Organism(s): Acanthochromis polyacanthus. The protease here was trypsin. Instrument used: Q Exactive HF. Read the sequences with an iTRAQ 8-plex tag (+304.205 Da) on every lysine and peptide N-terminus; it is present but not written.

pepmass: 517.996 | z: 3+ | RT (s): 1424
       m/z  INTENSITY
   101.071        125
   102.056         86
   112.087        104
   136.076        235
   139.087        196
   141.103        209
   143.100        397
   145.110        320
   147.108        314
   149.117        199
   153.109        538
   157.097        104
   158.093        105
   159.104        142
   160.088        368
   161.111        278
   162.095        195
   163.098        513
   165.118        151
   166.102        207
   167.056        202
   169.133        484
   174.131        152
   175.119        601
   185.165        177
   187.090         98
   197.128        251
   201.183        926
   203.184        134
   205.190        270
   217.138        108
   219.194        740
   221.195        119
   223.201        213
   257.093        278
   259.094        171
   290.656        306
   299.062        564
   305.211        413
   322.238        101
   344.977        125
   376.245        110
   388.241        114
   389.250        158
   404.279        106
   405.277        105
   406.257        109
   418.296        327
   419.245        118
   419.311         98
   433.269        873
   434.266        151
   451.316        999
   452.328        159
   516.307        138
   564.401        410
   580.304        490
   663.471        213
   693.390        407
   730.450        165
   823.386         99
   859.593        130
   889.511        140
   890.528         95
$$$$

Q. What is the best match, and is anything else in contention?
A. QM[+15.9949]LPVVLK - 99%

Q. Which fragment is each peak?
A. [(451.316, "y1+"), (433.269, "b1+"), (580.304, "b2+"), (305.211, "tag ion"), (564.401, "y2+"), (693.390, "b3+"), (663.471, "y3+"), (889.511, "b5+"), (516.307, "b2-CH4SO+"), (859.593, "y5+"), (101.071, "Q immonium"), (405.277, "a1+")]

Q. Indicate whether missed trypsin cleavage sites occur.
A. There are none.

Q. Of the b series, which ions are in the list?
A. b1, b2, b3 and b5.

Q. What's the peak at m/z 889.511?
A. m/z 889.511: b5+, the first 5 residues (QMLPV), charge 1+.